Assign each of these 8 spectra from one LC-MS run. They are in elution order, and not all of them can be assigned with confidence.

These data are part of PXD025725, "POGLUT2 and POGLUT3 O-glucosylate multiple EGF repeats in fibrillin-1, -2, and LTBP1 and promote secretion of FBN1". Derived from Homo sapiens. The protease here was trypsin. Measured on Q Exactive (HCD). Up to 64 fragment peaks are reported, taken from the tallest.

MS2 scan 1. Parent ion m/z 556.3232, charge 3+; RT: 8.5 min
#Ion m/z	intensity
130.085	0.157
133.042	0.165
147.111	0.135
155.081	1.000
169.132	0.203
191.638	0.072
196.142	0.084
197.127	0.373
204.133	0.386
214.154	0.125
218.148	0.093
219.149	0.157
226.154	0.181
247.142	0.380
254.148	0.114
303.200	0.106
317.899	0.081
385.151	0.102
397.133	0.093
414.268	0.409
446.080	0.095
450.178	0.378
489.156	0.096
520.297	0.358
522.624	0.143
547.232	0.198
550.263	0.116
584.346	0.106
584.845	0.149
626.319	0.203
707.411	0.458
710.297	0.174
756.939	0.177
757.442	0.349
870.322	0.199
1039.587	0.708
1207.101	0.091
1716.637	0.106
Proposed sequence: GPVFVKPK[+57.0215]NTQPVAK (confidence 70%); alternatively anything else (confidence 30%)
Matched peaks:
mz,ion
130.085,y1-17
147.111,y1
155.081,b2
169.132,internal PV-28
197.127,internal PV
218.148,y2
219.149,internal VF-28
226.154,a3
247.142,internal VF
254.148,b3
414.268,y4
520.297,y9^2
584.346,y10^2
584.845,y10^2 13C
626.319,internal PK[+57.0215]NTQ
707.411,y12^2
756.939,y13^2
1039.587,y9

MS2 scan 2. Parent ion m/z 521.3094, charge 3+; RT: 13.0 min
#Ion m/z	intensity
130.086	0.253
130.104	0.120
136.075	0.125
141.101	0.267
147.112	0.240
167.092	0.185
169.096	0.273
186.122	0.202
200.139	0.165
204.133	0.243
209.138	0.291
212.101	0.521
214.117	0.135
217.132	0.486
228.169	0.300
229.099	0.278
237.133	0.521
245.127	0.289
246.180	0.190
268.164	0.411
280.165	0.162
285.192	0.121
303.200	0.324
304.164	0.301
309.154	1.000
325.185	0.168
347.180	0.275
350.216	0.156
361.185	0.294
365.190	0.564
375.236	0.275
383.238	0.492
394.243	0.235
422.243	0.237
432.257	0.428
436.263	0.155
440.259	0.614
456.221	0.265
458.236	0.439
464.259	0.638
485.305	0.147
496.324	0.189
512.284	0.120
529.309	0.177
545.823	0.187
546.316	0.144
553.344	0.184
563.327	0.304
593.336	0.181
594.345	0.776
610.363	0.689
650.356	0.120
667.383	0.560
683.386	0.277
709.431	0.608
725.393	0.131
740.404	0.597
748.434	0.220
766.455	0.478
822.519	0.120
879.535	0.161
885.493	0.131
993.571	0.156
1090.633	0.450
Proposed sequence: VKFPPNIVNIH[+57.0215]VK (confidence 55%); alternatively VKFPPNIVNIHVK[+57.0215] (confidence 15%); alternatively anything else (confidence 30%)
Matched peaks, assuming the first:
mz,ion
130.086,y1-17
147.112,y1
228.169,b2
246.180,y2
309.154,internal PPN
325.185,internal PNI
375.236,b3
440.259,y3
456.221,internal FPPN
545.823,y9^2
553.344,y4
594.345,y10^2
650.356,y5-17
667.383,y5
683.386,b6
766.455,y6
879.535,y7
993.571,y8
1090.633,y9

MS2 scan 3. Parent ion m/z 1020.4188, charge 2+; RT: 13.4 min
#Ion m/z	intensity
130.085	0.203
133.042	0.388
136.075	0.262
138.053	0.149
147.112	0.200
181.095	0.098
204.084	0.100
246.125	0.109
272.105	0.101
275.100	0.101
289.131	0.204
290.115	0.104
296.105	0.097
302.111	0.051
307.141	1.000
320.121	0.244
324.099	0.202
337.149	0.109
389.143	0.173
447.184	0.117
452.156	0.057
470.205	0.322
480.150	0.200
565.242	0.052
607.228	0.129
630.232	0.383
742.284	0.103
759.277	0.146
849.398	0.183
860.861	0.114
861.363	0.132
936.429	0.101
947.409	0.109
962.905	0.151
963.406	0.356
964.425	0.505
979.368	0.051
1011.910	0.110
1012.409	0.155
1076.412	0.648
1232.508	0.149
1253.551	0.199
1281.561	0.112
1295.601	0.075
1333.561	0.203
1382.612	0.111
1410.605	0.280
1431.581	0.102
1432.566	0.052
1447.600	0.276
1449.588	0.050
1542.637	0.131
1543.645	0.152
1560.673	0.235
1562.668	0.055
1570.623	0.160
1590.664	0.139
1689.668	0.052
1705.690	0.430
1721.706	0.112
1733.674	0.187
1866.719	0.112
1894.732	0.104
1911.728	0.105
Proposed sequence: N[+0.9840]GFC[+57.0215]LNTRPGYEC[+57.0215]YC[+57.0215]K (confidence 99%)
Chemical formula: C86H126N24O28S3 | Source protein: Latent-transforming growth factor beta-binding protein 1 (LTBP1, Q14766)
Matched peaks:
mz,ion
130.085,y1-17
133.042,imm C(cam)
136.075,imm Y
147.112,y1
289.131,y2-18
290.115,y2-17
296.105,internal C[+57.0215]Y-28
302.111,b3-18
307.141,y2
320.121,b3
324.099,internal C[+57.0215]Y
447.184,internal PGYE
452.156,a4
470.205,y3
480.150,b4
630.232,y4
759.277,y5
860.861,y13^2
861.363,y13^2 13C
936.429,a8
947.409,b8-17
962.905,y15^2
964.425,b8
979.368,y7
1011.910,prec-17^2
1012.409,prec-17^2 13C
1076.412,y8
1232.508,y9
1281.561,b11
1333.561,y10
1382.612,a12
1410.605,b12
1447.600,y11
1542.637,a13
1543.645,y12-17
1560.673,y12
1570.623,b13

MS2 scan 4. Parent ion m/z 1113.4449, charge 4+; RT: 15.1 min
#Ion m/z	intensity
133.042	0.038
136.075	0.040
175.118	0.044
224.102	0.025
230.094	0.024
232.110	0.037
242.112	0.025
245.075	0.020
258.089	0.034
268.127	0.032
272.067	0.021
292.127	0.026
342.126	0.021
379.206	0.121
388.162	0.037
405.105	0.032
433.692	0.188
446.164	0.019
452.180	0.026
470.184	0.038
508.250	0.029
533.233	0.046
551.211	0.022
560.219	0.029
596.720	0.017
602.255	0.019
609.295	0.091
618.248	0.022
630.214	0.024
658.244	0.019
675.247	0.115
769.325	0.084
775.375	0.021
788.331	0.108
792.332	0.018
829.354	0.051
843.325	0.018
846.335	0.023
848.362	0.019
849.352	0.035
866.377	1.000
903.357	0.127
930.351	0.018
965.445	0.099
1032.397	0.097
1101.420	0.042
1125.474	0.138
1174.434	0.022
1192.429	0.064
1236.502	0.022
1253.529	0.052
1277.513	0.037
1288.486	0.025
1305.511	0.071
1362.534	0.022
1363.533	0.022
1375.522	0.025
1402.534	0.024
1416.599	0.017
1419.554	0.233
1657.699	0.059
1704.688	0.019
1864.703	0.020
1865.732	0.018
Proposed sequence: [+57.0215]-GRC[+57.0215]EDIDEC[+57.0215]LNPSTC[+57.0215]PDEQC[+57.0215]VNSPGSYQC[+57.0215]VPC[+57.0215]TEGFR (confidence 70%); alternatively anything else (confidence 30%)
Matched peaks:
mz,ion
133.042,imm C(cam)
136.075,imm Y
175.118,y1
224.102,internal SPG-18
230.094,internal C[+57.0215]P-28
242.112,internal SPG
245.075,internal ED
258.089,internal C[+57.0215]P
292.127,internal YQ
342.126,internal PDE
379.206,y3
388.162,internal C[+57.0215]LN
405.105,internal C[+57.0215]ED
433.692,y7^2
452.180,b7^2
470.184,internal PDEQ
508.250,y4
533.233,internal PGSYQ
560.219,b4
596.720,b9^2
609.295,y5
630.214,internal PDEQC[+57.0215]
658.244,internal PSTC[+57.0215]PD
675.247,b5
769.325,y6
788.331,b6
829.354,y14^2
848.362,y7-18
849.352,y7-17
866.377,y7
903.357,b7
965.445,y8
1032.397,b8
1125.474,y9
1192.429,b9
1236.502,y10-17
1253.529,y10
1277.513,a10
1288.486,b10-17
1305.511,b10
1402.534,b11-17
1416.599,y11
1419.554,b11
1657.699,y14
1704.688,b14
1864.703,b15

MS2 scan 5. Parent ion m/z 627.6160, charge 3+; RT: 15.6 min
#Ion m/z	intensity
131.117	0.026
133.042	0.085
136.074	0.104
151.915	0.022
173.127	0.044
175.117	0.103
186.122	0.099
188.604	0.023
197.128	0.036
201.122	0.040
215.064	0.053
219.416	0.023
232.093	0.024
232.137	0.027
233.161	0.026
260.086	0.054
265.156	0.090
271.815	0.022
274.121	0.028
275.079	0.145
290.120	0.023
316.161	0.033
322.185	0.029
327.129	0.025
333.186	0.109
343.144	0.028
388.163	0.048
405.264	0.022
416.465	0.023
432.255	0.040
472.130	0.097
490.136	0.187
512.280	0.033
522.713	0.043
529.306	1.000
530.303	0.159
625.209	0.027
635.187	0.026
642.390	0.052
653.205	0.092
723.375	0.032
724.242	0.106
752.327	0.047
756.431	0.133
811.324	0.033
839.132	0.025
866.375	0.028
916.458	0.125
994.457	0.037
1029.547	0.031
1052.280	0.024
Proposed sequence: [+57.0215]-DSDDYAQLC[+57.0215]NIPVTGR (confidence 70%); alternatively anything else (confidence 30%)
Matched peaks:
mz,ion
133.042,imm C(cam)
136.074,imm Y
173.127,internal VT-28
175.117,y1
197.128,internal PV
201.122,internal VT
232.093,a2
232.137,y2
260.086,b2
265.156,y5^2
274.121,internal LC[+57.0215]
275.079,internal C[+57.0215]N
316.161,y3-17
333.186,y3
388.163,internal LC[+57.0215]N
432.255,y4
472.130,b4-18
490.136,b4
512.280,y5-17
529.306,y5
625.209,a5
635.187,b5-18
642.390,y6
653.205,b5
724.242,b6
756.431,y7
916.458,y8
1029.547,y9

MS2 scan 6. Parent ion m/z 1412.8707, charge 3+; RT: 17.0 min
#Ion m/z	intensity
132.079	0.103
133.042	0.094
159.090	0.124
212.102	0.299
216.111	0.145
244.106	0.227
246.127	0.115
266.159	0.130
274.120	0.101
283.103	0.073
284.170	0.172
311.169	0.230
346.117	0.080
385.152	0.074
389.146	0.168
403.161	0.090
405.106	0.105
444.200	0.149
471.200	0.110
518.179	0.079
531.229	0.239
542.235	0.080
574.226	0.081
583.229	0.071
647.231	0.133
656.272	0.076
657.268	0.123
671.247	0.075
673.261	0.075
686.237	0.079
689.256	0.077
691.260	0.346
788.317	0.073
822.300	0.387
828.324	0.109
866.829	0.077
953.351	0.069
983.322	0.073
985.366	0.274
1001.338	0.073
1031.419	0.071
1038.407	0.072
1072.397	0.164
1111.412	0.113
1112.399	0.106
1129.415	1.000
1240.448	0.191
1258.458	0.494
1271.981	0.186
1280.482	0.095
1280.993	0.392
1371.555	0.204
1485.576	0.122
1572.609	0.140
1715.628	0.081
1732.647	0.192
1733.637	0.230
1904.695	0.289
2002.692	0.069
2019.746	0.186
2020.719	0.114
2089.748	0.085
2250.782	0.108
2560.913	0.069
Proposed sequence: GWNGQC[+57.0215]LDVDEC[+57.0215]LEPNVC[+57.0215]AN[+0.9840]GDC[+57.0215]SNLEGSYMC[+57.0215]SC[+57.0215]HK (confidence 80%); alternatively GWN[+0.9840]GQC[+57.0215]LDVDEC[+57.0215]LEPNVC[+57.0215]ANGDC[+57.0215]SNLEGSYMC[+57.0215]SC[+57.0215]HK (confidence 15%)
Source protein: Latent-transforming growth factor beta-binding protein 1 (LTBP1, Q14766)
Matched peaks, assuming the first:
mz,ion
133.042,imm C(cam)
159.090,imm W
212.102,internal PN
216.111,a2
244.106,b2
246.127,internal C[+57.0215]L-28
266.159,y2-18
274.120,internal C[+57.0215]L
284.170,y2
311.169,internal PNV
346.117,internal GQC[+57.0215]
385.152,internal EC[+57.0215]L-18
389.146,internal C[+57.0215]LD
403.161,internal EC[+57.0215]L
405.106,internal DEC[+57.0215]
444.200,y3
471.200,internal PNVC[+57.0215]
531.229,y4
542.235,internal PNVC[+57.0215]A
686.237,b6-17
691.260,y5
822.300,y6
866.829,y14^2
985.366,y7
1072.397,y8
1111.412,y9-18
1112.399,y9-17
1129.415,y9
1240.448,y10-18
1258.458,y10
1271.981,y22-18^2
1280.993,y22^2
1371.555,y11
1485.576,y12
1572.609,y13
1715.628,y14-17
1732.647,y14
1733.637,y14 13C
1904.695,y16
2002.692,y17-17
2250.782,y19

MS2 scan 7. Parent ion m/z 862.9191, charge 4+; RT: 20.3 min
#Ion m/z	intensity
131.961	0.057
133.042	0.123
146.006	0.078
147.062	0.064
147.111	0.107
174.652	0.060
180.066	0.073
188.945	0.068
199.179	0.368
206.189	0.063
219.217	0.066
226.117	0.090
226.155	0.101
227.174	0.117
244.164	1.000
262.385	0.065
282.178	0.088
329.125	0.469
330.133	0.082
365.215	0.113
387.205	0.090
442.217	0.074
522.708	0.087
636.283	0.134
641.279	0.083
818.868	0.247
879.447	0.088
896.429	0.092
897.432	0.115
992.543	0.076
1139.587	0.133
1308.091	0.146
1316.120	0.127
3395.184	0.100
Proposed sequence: LIC[+57.0215]SVPGPNGIDTHFDELQDVFLMNFKDPK selected as M+2 (confidence 30%); alternatively LIC[+57.0215]SVPGPN[+0.9840]GIDTHFDELQDVFLMNFKDPK selected as M+1 (confidence 25%); alternatively anything else (confidence 45%)
Matched peaks, assuming the first:
mz,ion
133.042,imm C(cam)
147.111,y1
199.179,a2
226.155,y2-18
227.174,b2
244.164,y2
387.205,b3
879.447,y7
1139.587,y9

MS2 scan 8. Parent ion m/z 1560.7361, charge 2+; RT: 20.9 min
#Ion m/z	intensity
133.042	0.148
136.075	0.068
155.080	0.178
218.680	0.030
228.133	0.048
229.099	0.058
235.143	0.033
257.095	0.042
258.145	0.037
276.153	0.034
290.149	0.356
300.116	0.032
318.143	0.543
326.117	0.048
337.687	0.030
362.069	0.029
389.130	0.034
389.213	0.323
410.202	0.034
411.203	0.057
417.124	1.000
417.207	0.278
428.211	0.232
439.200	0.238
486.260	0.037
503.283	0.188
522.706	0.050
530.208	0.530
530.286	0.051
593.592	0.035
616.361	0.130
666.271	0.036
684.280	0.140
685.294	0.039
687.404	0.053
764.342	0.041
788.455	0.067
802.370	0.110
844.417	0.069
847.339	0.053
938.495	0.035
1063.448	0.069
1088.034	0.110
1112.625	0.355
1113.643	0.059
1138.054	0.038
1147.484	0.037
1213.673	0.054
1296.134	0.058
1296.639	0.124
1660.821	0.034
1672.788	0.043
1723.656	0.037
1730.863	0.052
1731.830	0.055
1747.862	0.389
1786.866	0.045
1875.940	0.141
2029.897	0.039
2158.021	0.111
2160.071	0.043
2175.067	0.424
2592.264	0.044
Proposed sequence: C[+39.9949]LC[+57.0215]LPGYVPSDKPNYC[+57.0215]TPLNTALNLEK (confidence 75%); alternatively anything else (confidence 25%)
Matched peaks:
mz,ion
133.042,imm C(cam)
136.075,imm Y
155.080,internal PG
228.133,internal LN
229.099,a2
257.095,b2
258.145,y2-18
276.153,y2
300.116,internal PSD
318.143,internal PGY
389.130,a3
417.124,b3
428.211,internal PSDK
486.260,y4-17
503.283,y4
530.208,b4
616.361,y5
666.271,b6-18
684.280,b6
687.404,y6
788.455,y7
847.339,b7
938.495,y16^2
1088.034,y19^2
1112.625,y10
1213.673,y11
1296.134,y23^2
1296.639,y23^2 13C
1747.862,y15
1875.940,y16
2158.021,y19-17
2175.067,y19